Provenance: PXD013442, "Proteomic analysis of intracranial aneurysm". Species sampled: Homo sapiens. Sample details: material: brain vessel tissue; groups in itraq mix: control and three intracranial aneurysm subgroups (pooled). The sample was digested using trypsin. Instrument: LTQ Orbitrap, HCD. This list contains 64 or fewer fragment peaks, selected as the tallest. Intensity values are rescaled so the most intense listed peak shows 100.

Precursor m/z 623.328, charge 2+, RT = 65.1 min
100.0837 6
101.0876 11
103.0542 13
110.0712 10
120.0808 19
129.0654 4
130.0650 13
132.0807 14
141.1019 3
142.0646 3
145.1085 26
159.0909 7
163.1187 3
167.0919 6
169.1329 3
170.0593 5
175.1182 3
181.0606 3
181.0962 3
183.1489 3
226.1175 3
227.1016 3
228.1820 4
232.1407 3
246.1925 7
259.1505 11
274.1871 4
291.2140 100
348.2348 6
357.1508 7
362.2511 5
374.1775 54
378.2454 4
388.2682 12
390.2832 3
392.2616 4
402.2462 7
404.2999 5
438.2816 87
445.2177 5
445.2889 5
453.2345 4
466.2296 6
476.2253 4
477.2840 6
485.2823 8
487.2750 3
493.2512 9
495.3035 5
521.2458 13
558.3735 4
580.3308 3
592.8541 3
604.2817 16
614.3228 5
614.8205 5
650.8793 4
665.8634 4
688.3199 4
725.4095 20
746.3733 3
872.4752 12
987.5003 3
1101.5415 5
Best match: (itraq4)-NDFTWFK(itraq4) (fairly confident, 95%)
Modifications: an iTRAQ 4-plex tag on the N-terminus and an iTRAQ 4-plex tag on K7 | Calculated monoisotopic mass: 1244.6433 Da | Intensity explained: 62% | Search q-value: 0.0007 | Species: Homo sapiens | Observed mass: 1244.641 Da
Annotation: y1 (291.21) | y2 (438.28) | b2 (374.18) | cleaved tag (145.11) | y4 (725.41) | imm. F (120.08) | b4-H2O (604.28) | b3 (521.25) | y5 (872.48) | b1 (259.15) | a3 (493.25) | imm. W (159.09) | b2-NH3 (357.15) | p-H2O^2 isotope (614.82) | p-H2O^2 (614.32) | y1-NH3 (274.19) | y6 (987.50)